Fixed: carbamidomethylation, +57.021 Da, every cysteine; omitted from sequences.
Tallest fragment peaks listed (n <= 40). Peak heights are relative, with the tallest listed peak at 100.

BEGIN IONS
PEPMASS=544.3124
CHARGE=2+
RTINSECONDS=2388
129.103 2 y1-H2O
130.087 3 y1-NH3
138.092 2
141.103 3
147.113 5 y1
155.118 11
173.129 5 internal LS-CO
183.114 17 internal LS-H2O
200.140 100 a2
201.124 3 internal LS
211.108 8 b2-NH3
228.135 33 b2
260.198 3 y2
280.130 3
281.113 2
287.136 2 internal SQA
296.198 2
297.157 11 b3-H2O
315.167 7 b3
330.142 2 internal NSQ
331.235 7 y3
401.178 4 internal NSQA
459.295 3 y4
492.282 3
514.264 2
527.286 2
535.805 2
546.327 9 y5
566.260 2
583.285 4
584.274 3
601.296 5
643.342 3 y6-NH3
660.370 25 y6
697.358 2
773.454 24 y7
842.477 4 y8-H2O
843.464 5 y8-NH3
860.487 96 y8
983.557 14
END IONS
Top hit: NLSLNSQALK - 99%
Modifications: none
Chemical formula: C46H82N14O16
Error: +6.4 ppm
Explained intensity: 86%
From protein: G2/M phase-specific E3 ubiquitin-protein ligase (G2E3, Q7L622)
Protein positions: 433-442
Protein's organism: Homo sapiens
Precursor neutral mass: 1086.610 Da
Residues the ladder does not order: N1-L2

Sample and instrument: Sample from Homo sapiens. Protein digestion was performed with trypsin. Peptide fragmentation: HCD.